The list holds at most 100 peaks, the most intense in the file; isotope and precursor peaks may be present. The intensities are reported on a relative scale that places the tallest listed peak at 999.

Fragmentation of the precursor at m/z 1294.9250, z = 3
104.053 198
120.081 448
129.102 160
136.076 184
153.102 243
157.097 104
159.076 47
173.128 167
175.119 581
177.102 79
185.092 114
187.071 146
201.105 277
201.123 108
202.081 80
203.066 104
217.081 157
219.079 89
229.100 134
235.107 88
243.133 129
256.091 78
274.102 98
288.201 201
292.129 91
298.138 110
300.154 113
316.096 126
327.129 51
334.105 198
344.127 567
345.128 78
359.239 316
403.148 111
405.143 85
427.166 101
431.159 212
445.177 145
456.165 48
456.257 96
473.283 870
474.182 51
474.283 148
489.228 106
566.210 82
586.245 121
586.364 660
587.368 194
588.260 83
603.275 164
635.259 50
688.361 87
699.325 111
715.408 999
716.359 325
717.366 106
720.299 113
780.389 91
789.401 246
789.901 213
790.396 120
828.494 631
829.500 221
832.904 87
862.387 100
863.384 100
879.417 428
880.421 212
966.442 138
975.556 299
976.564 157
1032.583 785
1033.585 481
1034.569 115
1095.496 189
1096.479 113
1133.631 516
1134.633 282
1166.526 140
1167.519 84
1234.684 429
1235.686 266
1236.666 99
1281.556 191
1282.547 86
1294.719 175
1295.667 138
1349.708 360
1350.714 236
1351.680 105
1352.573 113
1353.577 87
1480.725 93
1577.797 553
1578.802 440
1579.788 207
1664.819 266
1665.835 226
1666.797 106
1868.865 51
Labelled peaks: y1 +R at 175.12, y2 +I at 288.20, y3 +A at 359.24, y4 +N at 473.28, y5 +I at 586.36, y6 +E at 715.41, y7 +I at 828.49, y8 +F at 975.56, y9 +G at 1032.58, y10 +T at 1133.63, y11 +T at 1234.68, y12 +D at 1349.71, y13 +M at 1480.73, y14 +P at 1577.80, y14(2+) at 789.40, y15 +S at 1664.82, y15(2+) at 832.90, b5 at 489.23, b6 +N at 603.28, b7 +L at 716.36, b8 +Y at 879.42, b9 +S at 966.44, b10 +E at 1095.50, b11 +A at 1166.53, b12 +D at 1281.56, b13 +A at 1352.57, y4-NH3 at 456.26, y14-H2O(2+) at 780.39, y35-H2O(2+) at 1868.87, b6-NH3 at 586.25, b7-NH3 at 699.33, b8-NH3 at 862.39, a7 at 688.36, int SP-CO at 157.10, int AS at 159.08, int SL-CO at 173.13, int SP at 185.09, int DA at 187.07, int PM-CO at 201.11, int SL at 201.12, int SN at 202.08, int SD at 203.07, int SE at 217.08, int SM at 219.08, int PM at 229.10, int FS at 235.11, int LE at 243.13, int SDA-H2O at 256.09, int SDA at 274.10, int GFS at 292.13, int LEG at 300.15, int SMD-H2O at 316.10, int SMD at 334.11, int PMD at 344.13, int SEAD at 403.15, int DASM at 405.14, int SPMD at 431.16, int PMDT at 445.18, M immonium at 104.05, F immonium at 120.08, Y immonium at 136.08, int PMD 13C at 345.13, y4 13C at 474.28, y5 13C at 587.37, b7 13C at 717.37, y14(2+) 13C at 789.90, y14(2+) 13C2 at 790.40, y7 13C at 829.50, b8-NH3 13C at 863.38, b8 13C at 880.42, y8 13C at 976.56, y9 13C at 1033.59, y10 13C at 1134.63, b11 13C at 1167.52, y11 13C at 1235.69, y12 13C at 1350.71, b13 13C at 1353.58, y14 13C at 1578.80, y15 13C at 1665.84
Peptide call: KSDASNLYSEADASMDSLEGFSPMDTTGFIEINAIR - 99%
Mods: none
Formula: C165H256N42O62S2
Precursor mass error: -2.1 ppm
Matched intensity: 89%
Protein: Argininosuccinate synthase (arg-1, V5IPG7)
Location: 364-399
Observed mass: 3881.753 Da

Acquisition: Taxon: Neurospora crassa. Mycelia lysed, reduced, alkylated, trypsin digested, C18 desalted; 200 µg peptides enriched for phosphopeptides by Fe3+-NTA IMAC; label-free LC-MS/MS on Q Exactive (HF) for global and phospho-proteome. Sample details: strain: FGSC 2489; genotype: wild type; medium: Vogel's salts, pre-grown on 2% sucrose; treatment: glucomannodextrins; dose: 2 mM; time: 2 minute. Proteins were cut into peptides with trypsin.